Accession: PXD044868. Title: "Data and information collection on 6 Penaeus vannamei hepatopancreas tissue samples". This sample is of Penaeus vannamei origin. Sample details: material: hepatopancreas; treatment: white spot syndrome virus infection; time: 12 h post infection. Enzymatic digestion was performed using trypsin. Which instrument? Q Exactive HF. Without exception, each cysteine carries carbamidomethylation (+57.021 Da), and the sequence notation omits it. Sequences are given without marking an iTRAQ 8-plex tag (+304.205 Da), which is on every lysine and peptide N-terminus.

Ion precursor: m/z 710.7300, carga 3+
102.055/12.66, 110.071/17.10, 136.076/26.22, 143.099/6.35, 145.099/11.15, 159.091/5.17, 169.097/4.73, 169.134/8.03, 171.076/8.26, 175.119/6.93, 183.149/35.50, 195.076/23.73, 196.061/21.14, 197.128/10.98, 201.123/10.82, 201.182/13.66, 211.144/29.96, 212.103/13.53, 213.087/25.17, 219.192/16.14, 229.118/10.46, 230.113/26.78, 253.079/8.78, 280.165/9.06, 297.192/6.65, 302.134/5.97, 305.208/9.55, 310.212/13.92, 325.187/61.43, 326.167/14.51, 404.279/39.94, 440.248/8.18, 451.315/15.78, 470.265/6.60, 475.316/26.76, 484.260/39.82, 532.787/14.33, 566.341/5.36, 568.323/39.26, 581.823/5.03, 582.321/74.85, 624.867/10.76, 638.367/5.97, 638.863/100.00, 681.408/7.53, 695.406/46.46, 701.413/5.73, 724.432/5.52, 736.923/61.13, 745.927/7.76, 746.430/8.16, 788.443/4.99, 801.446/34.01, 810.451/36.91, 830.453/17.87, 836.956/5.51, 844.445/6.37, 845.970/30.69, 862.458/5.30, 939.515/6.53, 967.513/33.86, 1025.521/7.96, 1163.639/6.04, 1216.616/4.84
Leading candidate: VAPEEHPVLLTEAPLNP (99%)
Error: +0.3 ppm; Share of listed intensity explained: 73%; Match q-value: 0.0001; Termini: one end was not made by the enzyme
Labelled peaks:
- imm. E, 102.06
- imm. H, 110.07
- int. AP, 169.10
- int. PV-28, 169.13
- int. PL-28, 183.15
- int. PV, 197.13
- int. PL, 211.14
- y2-18, 212.10
- y2-17, 213.09
- y2, 230.11
- int. TEA, 302.13
- int. PVL, 310.21
- y3-18, 325.19
- y3-17, 326.17
- b1, 404.28
- y4, 440.25
- b2, 475.32
- b6^2, 484.26
- b7^2, 532.79
- b8^2, 582.32
- b9^2, 638.86
- b10^2, 695.41
- b4, 701.41
- b11-18^2, 736.92
- b11^2, 745.93
- b11^2 13C, 746.43
- b12-18^2, 801.45
- b12^2, 810.45
- b5, 830.45
- b13-18^2, 836.96
- b13^2, 845.97
- a6, 939.52
- b6, 967.51
- b8, 1163.64